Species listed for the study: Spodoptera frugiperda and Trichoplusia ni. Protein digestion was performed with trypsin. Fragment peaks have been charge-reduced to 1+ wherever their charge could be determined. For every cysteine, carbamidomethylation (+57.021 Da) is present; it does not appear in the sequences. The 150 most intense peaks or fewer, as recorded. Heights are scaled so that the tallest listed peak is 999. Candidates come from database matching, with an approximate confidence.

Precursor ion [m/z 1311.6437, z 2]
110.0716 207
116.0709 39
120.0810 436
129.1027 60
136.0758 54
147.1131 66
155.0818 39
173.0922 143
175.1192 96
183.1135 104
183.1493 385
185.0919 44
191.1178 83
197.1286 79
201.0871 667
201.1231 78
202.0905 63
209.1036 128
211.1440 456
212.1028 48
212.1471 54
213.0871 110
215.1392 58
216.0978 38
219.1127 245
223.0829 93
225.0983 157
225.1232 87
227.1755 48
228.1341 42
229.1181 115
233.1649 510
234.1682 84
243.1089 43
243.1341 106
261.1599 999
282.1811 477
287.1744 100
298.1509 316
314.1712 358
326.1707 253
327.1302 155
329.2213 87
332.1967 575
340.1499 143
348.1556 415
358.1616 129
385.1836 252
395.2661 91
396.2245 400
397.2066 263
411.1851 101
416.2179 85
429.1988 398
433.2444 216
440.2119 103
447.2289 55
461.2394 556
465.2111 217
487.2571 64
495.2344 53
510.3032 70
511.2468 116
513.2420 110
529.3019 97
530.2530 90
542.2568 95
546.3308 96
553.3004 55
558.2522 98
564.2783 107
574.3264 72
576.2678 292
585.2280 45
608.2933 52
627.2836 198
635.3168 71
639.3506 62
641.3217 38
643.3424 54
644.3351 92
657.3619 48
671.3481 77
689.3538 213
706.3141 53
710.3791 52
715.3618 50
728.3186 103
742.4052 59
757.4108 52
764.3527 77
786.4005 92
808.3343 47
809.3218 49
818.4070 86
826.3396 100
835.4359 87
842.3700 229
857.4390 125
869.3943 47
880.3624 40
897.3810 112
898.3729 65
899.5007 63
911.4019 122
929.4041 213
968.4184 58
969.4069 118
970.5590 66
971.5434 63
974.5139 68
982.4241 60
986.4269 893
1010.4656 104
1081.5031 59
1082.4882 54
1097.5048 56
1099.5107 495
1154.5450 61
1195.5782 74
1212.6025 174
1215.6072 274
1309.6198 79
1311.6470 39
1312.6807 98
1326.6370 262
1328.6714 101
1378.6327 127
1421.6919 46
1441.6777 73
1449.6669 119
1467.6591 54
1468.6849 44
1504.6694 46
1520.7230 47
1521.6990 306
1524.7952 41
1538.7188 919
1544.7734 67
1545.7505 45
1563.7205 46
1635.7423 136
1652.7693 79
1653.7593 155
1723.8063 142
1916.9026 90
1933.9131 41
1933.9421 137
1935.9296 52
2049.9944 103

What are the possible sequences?
LFAELDPLANPDNLLGSNTNQSHAA
Reliability: almost certain

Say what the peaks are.
110.0716 -> imm(H) | 120.0810 -> imm(F) | 173.0922 -> internal-AE-CO | 183.1493 -> internal-PL-CO | 185.0919 -> internal-DP-CO | 191.1178 -> internal-FA-CO | 201.0871 -> internal-AE | 201.1231 -> internal-LD-CO | 202.0905 -> internal-AE iso1 | 209.1036 -> internal-HA | 211.1440 -> internal-PL | 212.1028 -> internal-NP | 212.1471 -> internal-PL iso1 | 213.0871 -> internal-DP | 215.1392 -> internal-EL-CO | 216.0978 -> internal-NT | 219.1127 -> internal-FA | 225.0983 -> internal-SH | 225.1232 -> internal-EL-H2O | 227.1755 -> internal-LL | 228.1341 -> internal-NL | 229.1181 -> internal-LD | 233.1649 -> a2 | 234.1682 -> a2 iso1 | 243.1089 -> internal-NQ | 243.1341 -> internal-EL | 261.1599 -> b2 | 282.1811 -> internal-PLA | 298.1509 -> y3 | 314.1712 -> internal-AEL | 326.1707 -> internal-LDP | 327.1302 -> internal-NPD | 332.1967 -> b3 | 340.1499 -> internal-ELD-H2O | 348.1556 -> internal-FAE | 358.1616 -> internal-ELD | 385.1836 -> y4 | 396.2245 -> internal-PLAN | 397.2066 -> internal-DPLA | 429.1988 -> internal-AELD | 433.2444 -> a4 | 440.2119 -> internal-PDNL | 461.2394 -> b4 | 495.2344 -> y5-H2O | 513.2420 -> y5 | 546.3308 -> a5 | 553.3004 -> internal-PDNLL | 574.3264 -> b5 | 627.2836 -> y6 | 671.3481 -> b6-H2O | 689.3538 -> b6 | 728.3186 -> y7 | 786.4005 -> b7 | 842.3700 -> y8 | 899.5007 -> b8 | 911.4019 -> y9-H2O | 929.4041 -> y9 | 968.4184 -> y10-H2O | 969.4069 -> y10-NH3 | 986.4269 -> y10 | 1081.5031 -> y11-H2O | 1082.4882 -> y11-NH3 | 1099.5107 -> y11 | 1195.5782 -> y12-NH3 | 1212.6025 -> y12 | 1309.6198 -> y13-NH3 | 1311.6470 -> parent^2 | 1326.6370 -> y13 | 1441.6777 -> y14 | 1520.7230 -> y15-H2O | 1521.6990 -> y15-NH3 | 1538.7188 -> y15 | 1635.7423 -> y16-NH3 | 1652.7693 -> y16 | 1653.7593 -> y16 iso1 | 1723.8063 -> y17 | 1916.9026 -> y19-NH3 | 1933.9421 -> y19

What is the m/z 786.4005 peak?
The peak at m/z 786.4005 is b7: the first 7 residues (LFAELDP), charge 1+.

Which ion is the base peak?
The annotation at m/z 261.1599 is b2, which stands for the first 2 residues (LF), charge 1+.

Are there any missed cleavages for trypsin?
No, none.